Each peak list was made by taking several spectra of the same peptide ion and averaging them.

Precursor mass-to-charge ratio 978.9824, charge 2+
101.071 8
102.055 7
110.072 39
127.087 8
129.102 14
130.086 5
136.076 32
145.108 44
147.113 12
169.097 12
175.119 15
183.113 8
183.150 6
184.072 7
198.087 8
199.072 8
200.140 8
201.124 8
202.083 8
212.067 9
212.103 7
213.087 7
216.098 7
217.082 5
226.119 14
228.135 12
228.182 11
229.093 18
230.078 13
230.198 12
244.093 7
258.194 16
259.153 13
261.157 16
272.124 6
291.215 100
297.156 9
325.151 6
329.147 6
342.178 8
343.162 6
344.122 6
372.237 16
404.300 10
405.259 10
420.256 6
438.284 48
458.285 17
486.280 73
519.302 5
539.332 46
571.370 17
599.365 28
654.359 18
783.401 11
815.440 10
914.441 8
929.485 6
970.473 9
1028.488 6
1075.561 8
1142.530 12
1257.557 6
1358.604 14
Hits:
#1 [iTRAQ4plex]-LNNITDNNMEDTFK[iTRAQ4plex] | firm, 99%
Explained intensity: 64%
Bonds covered: 13 of 13
Ions assigned:
101.071 8 n/a
102.055 7 Imm-E
110.072 39 n/a
127.087 8 n/a
129.102 14 n/a
130.086 5 n/a
136.076 32 n/a
145.108 44 tag ion
147.113 12 n/a
169.097 12 n/a
175.119 15 n/a
183.113 8 n/a
183.150 6 n/a
184.072 7 n/a
198.087 8 n/a
199.072 8 int(TD-H2O)
200.140 8 int(NI-CO)
201.124 8 n/a
202.083 8 int(DN-CO)
212.067 9 n/a
212.103 7 n/a
213.087 7 n/a
216.098 7 n/a
217.082 5 int(TD)
226.119 14 n/a
228.135 12 int(NI)
228.182 11 n/a
229.093 18 int(NN)
230.078 13 int(DN)
230.198 12 a1
244.093 7 n/a
258.194 16 b1
259.153 13 n/a
261.157 16 n/a
272.124 6 n/a
291.215 100 y1
297.156 9 n/a
325.151 6 n/a
329.147 6 n/a
342.178 8 int(NNI)
343.162 6 n/a
344.122 6 int(DNN)
372.237 16 b2
404.300 10 n/a
405.259 10 n/a
420.256 6 n/a
438.284 48 y2
458.285 17 a3
486.280 73 b3
519.302 5 n/a
539.332 46 y3
571.370 17 a4
599.365 28 b4
654.359 18 y4
783.401 11 y5
815.440 10 b6
914.441 8 y6
929.485 6 b7
970.473 9 prec-NH3^2
1028.488 6 y7
1075.561 8 n/a
1142.530 12 y8
1257.557 6 y9
1358.604 14 y10

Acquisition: Sample origin: Plasmodium falciparum. MS/MS fragmentation: HCD.